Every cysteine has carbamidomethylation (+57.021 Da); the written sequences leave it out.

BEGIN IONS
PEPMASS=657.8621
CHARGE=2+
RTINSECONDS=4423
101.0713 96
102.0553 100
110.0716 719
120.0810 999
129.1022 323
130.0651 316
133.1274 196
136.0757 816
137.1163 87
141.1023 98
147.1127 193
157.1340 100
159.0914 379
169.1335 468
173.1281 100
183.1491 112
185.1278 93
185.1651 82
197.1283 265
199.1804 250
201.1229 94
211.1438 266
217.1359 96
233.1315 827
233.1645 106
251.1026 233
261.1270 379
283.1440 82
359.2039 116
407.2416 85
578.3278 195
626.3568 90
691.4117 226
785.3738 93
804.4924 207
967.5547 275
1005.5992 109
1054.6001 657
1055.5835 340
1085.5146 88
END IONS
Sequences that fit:
- M[Oxidation]LSYLINGFIK, confident
Modifications: oxidation on M1 | Calculated monoisotopic mass: 1313.7053 Da | Precursor mass error: +3.3 ppm | Intensity explained: 56% | Protein: VPS35 endosomal protein-sorting factor-like (VPS35L, Q7Z3J2) | Residues: 632-642 | Taxon: Homo sapiens | Observed mass: 1313.710 Da | Residues the ladder does not order: M1-L2, N7-I10
Identified fragments: 120.0810 is immonium F, 129.1022 is y1-H2O, 136.0757 is immonium Y, 147.1127 is y1, 173.1281 is LS-CO internal, 197.1283 is b2-CH4SO, 201.1229 is LS internal, 233.1315 is a2, 251.1026 is SY internal, 261.1270 is b2, 578.3278 is y5, 691.4117 is y6, 804.4924 is y7, 967.5547 is y8, 1054.6001 is y9

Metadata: The sample comes from Homo sapiens. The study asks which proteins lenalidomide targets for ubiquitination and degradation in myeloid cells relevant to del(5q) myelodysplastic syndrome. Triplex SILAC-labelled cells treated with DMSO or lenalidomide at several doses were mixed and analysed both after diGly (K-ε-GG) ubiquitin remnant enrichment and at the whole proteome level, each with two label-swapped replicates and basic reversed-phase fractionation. Recorded for this sample: extract: diGly (K-epsilon-GG) ubiquitin remnant enrichment; method: triplex SILAC (light/medium/heavy), basic reversed-phase fractionation, Q Exactive; silac mix: light DMSO, medium lenalidomide 1 uM, heavy lenalidomide 10 uM; fraction: 7. Digestion enzyme: trypsin. Ion dissociation was performed by HCD.